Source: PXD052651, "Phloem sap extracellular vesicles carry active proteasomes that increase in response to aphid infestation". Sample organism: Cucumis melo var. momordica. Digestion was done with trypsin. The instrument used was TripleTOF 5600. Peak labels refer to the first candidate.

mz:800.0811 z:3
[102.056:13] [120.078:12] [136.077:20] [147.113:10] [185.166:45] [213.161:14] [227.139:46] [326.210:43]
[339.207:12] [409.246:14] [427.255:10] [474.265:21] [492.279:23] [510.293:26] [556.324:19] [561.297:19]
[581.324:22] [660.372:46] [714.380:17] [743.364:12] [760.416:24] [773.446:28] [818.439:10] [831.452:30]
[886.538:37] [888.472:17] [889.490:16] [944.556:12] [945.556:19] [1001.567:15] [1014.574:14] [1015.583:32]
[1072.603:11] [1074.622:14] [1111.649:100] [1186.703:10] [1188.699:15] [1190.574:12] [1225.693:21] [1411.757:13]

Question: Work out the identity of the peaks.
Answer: 474.265 = y4 | 561.297 = y5 +S | 660.372 = y6 +V | 773.446 = y7 +I | 886.538 = y8 +L | 1014.574 = y9 +Q | 1111.649 = y10 +P | 556.324 = y10++ | 1225.693 = y11 +N | 1411.757 = y13 +DA | 227.139 = b2 +[+42.0106]-AL | 326.210 = b3 +V | 427.255 = b4 +T | 409.246 = b4-H2O | 510.293 = b5-H2O | 581.324 = b6-H2O | 185.166 = internal-LV-CO | 213.161 = internal-LV | 102.056 = Imm-E

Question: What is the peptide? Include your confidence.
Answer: [+42.0106]-ALVTTAEVC[+57.0215]DANPQLIVSGELR
Confidence in the match: very high, 99%

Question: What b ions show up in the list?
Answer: b2, b3 and b4.